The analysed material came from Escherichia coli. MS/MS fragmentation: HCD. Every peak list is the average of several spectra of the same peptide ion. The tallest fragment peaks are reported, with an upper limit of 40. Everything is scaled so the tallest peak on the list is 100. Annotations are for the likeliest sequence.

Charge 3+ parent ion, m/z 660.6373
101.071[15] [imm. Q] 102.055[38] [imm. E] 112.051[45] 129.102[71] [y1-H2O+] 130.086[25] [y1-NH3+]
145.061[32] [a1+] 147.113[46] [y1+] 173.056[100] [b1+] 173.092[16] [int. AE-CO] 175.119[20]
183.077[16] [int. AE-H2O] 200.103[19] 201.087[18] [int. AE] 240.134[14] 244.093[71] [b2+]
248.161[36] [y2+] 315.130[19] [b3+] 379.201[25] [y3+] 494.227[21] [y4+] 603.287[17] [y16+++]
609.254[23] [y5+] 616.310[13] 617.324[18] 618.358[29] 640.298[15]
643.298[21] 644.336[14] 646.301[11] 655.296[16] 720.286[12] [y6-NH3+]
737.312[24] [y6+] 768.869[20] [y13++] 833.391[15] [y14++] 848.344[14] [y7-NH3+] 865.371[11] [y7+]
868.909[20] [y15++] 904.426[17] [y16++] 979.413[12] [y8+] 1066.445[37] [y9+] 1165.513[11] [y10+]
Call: [Carbamyl]-EAAEKDKVSNQQDDMTK
Match probability: 0.99
PTMs: carbamylation on the N-terminus
Formula: C78H130N24O34S
Monoisotopic mass: 1978.8902 Da
Share of listed intensity explained: 77%
Species: Escherichia coli